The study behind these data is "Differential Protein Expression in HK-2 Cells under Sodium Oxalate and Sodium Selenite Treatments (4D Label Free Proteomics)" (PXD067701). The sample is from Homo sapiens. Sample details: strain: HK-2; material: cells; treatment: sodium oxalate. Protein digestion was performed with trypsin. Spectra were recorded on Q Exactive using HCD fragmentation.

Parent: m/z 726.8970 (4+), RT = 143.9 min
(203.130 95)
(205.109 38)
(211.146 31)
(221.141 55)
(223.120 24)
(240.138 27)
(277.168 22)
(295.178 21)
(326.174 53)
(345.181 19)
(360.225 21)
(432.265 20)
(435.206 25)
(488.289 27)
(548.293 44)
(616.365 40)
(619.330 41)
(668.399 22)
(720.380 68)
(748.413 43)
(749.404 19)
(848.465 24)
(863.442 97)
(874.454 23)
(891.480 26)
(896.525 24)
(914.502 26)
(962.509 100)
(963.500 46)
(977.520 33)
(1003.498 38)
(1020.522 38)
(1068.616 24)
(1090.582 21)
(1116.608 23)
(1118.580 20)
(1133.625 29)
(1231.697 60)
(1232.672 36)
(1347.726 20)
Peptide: IPTAKPELFAYPLDWSIVDSILMER
Est. probability: 90%
Next best: none found
Mods: none
Mass error: +15.3 ppm
Intensity explained: 34%
Cleavages seen: 8 of 24
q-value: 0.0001
Protein's organism: Homo sapiens
Fragment matches: 435.206 is y3+; 548.293 is y4+; 748.413 is y6+; 863.442 is y7+; 962.509 is y8+; 1347.726 is y23++; 211.146 is b2+; 1068.616 is b10+; 1231.697 is b11+; 326.174 is internal-PLD